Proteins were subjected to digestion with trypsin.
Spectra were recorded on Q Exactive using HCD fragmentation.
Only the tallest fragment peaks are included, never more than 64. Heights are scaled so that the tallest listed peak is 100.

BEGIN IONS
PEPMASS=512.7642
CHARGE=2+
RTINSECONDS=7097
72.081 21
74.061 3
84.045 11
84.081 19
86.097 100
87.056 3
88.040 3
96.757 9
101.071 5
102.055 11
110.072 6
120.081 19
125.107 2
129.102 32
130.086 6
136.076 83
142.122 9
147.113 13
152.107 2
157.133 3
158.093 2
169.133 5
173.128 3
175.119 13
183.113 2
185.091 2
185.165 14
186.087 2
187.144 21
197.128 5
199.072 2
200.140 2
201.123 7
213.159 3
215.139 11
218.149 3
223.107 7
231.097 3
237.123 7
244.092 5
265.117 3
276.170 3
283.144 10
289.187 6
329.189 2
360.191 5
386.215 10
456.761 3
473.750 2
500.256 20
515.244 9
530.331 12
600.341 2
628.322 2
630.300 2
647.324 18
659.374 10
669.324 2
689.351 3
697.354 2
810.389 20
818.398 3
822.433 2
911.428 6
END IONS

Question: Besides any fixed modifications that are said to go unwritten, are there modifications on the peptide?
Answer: No.

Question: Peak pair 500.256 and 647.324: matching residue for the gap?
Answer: Here the gap is 147.068, a match for phenylalanine (F) with its residue mass of 147.068.

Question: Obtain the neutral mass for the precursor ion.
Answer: That works out to 1023.514 Da: (m/z − 1.00728) × 2.

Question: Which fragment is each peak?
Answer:
- 175.119: y1
- 329.189: y3
- 386.215: y4
- 500.256: y5
- 647.324: y6
- 810.389: y7
- 911.428: y8
- 215.139: b2
- 158.093: y1-NH3
- 630.300: y6-NH3
- 197.128: b2-H2O
- 360.191: b3-H2O
- 187.144: a2
- 237.123: internal-TY-CO
- 265.117: internal-TY
- 74.061: imm. T
- 86.097: imm. L/I
- 87.056: imm. N
- 120.081: imm. F
- 136.076: imm. Y

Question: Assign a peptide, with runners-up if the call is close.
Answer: LTYFNGPGR (prob. 99%)
Probable second peptide in the scan: KAEADLSYELQAAK/3 at m/z 512.93, with y1 147.113, b2 200.140, y2 218.149, y3 289.187, b5 515.244, y5 530.331, y6 659.374, y7 822.433